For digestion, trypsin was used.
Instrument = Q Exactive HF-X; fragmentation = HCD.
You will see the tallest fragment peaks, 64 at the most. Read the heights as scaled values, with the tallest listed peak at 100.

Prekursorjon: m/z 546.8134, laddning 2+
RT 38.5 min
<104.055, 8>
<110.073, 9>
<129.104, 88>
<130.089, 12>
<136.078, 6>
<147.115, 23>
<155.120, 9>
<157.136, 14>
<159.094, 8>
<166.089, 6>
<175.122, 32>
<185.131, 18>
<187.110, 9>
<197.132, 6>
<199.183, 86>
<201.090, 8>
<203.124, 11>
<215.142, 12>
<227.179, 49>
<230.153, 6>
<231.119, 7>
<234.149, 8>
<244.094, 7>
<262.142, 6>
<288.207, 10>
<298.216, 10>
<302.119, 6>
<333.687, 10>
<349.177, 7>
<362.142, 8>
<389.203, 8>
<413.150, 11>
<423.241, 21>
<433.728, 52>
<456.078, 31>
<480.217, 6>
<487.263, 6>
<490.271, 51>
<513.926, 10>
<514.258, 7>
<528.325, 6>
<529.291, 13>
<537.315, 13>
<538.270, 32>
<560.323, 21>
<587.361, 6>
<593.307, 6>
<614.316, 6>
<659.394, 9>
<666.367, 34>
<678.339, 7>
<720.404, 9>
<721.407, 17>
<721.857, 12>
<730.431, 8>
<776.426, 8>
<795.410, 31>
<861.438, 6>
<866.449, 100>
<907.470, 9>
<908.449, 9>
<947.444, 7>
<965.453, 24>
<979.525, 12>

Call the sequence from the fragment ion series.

The precursor is at m/z 546.8134, its charge is 2+, and its neutral mass is 1091.612 Da.

The y series goes from the C-terminus, and its starting value is water plus a proton (19.018):
y1 175.122: +156.104 = R
y3 423.241: +248.119 = a gap consistent with F + T
y4 538.270: +115.029 = D
y5 666.367: +128.097 = K
y6 795.410: +129.043 = E
y7 866.449: +71.039 = A
Whole peptide (MH+) minus the last y ion: 226.17 = a gap consistent with L/I + L/I

Stepping through the b ions from the N-terminus, beginning from a proton (1.007):
b2 227.179: +226.172 = a gap consistent with L/I + L/I
b3 298.216: +71.037 = A

Combined: {226.172}AEKD{248.119}R. These steps give only the mass of each gap.

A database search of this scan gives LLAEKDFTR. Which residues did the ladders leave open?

226.172 Da is LL, whose residues add up to 226.168.
248.119 Da is FT, whose residues add up to 248.116.
Total: 1091.598 Da calculated, 1091.612 Da from the precursor.

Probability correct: 99%
Identified fragments: internal LA-28 157.14, y1 175.12, internal LA 185.13, a2 199.18, internal AE 201.09, b2 227.18, b3 298.22, y5^2 333.69, y6-18^2 389.20, y3 423.24, y7^2 433.73, y8^2 490.27, y4 538.27, y5 666.37, y6 795.41, y7 866.45